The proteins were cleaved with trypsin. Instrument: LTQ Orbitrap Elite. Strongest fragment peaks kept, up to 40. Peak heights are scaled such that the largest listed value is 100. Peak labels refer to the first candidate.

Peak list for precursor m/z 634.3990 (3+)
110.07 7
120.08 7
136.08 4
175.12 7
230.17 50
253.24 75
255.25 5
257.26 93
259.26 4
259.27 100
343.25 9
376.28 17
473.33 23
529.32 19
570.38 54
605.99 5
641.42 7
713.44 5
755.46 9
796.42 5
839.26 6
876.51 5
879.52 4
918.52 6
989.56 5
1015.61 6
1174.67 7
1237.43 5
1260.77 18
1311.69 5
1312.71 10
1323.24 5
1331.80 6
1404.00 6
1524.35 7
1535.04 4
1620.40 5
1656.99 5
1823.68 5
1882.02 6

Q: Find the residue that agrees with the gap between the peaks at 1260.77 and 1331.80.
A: The peaks are 71.03 apart, matching alanine (A) with residue mass 71.04.

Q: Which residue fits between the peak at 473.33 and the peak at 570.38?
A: It works out to 97.05, which fits proline (P) (residue mass 97.05).

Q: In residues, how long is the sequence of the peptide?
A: It contains 11 residues.

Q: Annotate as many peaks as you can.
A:
  376.28 y1
  473.33 y2
  570.38 y3
  641.42 y4
  755.46 y5
  1015.61 y7
  343.25 b1
  529.32 b3
  1260.77 b7
  1331.80 b8
  120.08 imm. F
  230.17 tag ion

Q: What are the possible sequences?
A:
1. [TMT6plex]-LADK[TMT6plex]FINAPPK[TMT6plex] (99%)

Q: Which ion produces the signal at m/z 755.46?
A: The peak at m/z 755.46 comes from y5, that is, the last 5 residues (NAPPK), charge 1+.

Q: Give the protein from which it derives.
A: Troponin T, fast skeletal muscle (MGAL_10B040486, A0A8B6H8S1), residues 256 to 266 (other genes whose proteins hold it: 1).

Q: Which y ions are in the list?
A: y1, y2, y3, y4, y5 and y7.

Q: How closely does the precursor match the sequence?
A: The theoretical value, m/z 634.3991, yields a relative error of -0.1 ppm.